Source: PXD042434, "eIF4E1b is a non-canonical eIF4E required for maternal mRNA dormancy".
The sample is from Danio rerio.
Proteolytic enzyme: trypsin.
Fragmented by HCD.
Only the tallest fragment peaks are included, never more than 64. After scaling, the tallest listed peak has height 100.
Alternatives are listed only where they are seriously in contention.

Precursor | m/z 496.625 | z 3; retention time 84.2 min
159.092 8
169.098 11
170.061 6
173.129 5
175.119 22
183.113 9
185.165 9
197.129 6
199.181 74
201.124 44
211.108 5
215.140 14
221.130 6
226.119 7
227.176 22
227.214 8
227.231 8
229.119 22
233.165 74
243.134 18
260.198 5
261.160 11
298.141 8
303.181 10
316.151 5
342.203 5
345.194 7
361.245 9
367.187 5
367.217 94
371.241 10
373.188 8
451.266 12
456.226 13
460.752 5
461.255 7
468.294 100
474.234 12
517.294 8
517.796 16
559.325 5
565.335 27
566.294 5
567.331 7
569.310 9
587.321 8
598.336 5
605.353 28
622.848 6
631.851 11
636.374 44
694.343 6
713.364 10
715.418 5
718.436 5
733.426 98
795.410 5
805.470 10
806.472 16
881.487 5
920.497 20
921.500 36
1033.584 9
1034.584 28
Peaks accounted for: 175.119: y1 +R | 371.241: y3 +PV | 468.294: y4 +P | 605.353: y5 +H | 303.181: y5(2+) | 718.436: y6 +L | 805.470: y7 +S | 920.497: y8 +D | 460.752: y8(2+) | 1033.584: y9 +L | 517.294: y9(2+) | 227.176: b2 +LL | 451.266: y4-NH3 | 199.181: a2 | 298.141: LDS-H2O internal | 316.151: LDS internal | 342.203: LEV internal
Peptide call: LLEVLDSLHPPVR (99%)
Modified residues: none; Calculated mass: 1486.8508 Da; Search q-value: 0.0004; Protein: Elongation factor 1-alpha (eef1a1l3, Q7ZWA1); Protein positions: 253-265; Taxon: Danio rerio; Termini: one end was not made by the enzyme